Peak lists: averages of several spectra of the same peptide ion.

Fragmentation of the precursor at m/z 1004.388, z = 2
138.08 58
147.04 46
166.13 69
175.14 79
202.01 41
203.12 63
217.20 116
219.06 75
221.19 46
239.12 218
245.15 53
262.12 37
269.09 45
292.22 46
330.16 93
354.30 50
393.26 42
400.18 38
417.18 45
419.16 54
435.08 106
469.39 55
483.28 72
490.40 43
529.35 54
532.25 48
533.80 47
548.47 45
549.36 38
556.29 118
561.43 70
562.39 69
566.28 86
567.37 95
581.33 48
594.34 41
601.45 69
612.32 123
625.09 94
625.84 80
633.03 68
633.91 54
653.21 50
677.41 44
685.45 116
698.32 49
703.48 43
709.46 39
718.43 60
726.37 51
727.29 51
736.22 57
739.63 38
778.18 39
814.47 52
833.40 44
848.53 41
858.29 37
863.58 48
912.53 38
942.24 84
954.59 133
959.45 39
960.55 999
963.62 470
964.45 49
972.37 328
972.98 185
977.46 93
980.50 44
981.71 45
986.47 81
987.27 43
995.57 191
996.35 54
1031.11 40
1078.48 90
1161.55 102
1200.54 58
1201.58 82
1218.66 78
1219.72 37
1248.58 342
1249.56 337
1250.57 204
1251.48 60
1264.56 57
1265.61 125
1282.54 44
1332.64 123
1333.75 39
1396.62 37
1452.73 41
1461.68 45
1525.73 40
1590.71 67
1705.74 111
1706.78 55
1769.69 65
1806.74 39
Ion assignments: 175.14 -> y1 | 262.12 -> y2 | 393.26 -> y3 | 556.29 -> y4 | 685.45 -> y5 | 814.47 -> y6 | 977.46 -> y7 | 1078.48 -> y8 | 1282.54 -> y10 | 1396.62 -> y11 | 1525.73 -> y12 | 1769.69 -> y14 | 239.12 -> b2 | 354.30 -> b3 | 483.28 -> b4 | 612.32 -> b5 | 726.37 -> b6 | 245.15 -> y2-NH3 | 959.45 -> y7-H2O | 1264.56 -> y10-H2O | 1265.61 -> y10-NH3 | 221.19 -> b2-H2O | 594.34 -> b5-H2O | 698.32 -> a6 | 995.57 -> p-H2O(2+)
Top hit: HTDEENGM(+15.99)TYEEYMSR
P(correct): 0.99
Mods: oxidation on M8
Chemical formula: C81H118N22O34S2
Calculated mass: 2006.7622 Da
Protein match: UDP-N-acetylmuramoyl-L-alanyl-D-glutamate--2,6-diaminopimelate ligase MurE homolog, chloroplastic (MURE, K7WCC7)
Residues: 435-450

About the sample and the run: The sample was taken from Zea mays. The spectra were recorded with HCD fragmentation. Fragment m/z values are accurate only to about 0.5.